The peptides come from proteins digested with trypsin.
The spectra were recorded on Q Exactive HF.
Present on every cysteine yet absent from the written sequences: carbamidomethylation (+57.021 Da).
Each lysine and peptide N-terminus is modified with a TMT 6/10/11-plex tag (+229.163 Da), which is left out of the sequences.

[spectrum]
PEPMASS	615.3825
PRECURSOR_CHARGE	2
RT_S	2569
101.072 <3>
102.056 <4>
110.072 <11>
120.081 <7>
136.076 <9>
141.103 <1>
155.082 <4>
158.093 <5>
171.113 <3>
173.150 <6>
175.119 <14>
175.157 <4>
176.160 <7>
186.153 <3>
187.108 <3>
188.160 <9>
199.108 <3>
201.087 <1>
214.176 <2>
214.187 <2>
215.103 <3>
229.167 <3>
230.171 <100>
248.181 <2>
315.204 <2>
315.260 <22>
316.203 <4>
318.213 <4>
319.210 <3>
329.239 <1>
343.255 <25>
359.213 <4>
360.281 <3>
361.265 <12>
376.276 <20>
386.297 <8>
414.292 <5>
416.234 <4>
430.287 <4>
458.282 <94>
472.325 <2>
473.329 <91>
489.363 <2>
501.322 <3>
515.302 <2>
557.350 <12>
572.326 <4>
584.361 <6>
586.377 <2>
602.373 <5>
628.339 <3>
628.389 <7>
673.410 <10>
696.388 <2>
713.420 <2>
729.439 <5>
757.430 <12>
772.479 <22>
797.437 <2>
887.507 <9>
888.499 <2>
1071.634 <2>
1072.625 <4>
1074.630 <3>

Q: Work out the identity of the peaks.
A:
376.276,y1
473.329,y2
602.373,y3
673.410,y4
772.479,y5
887.507,y6
343.255,b1
458.282,b2
557.350,b3
628.389,b4
757.430,b5
584.361,y3-H2O
315.260,a1
430.287,a2
729.439,a5
171.113,int VA
187.108,int DV-CO
201.087,int AE
215.103,int DV
102.056,imm E
230.171,whole tag

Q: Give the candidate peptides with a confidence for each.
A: LDVAEPK (0.99)

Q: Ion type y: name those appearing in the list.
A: y1, y2, y3, y4, y5 and y6.

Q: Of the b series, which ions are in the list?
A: b1, b2, b3, b4 and b5.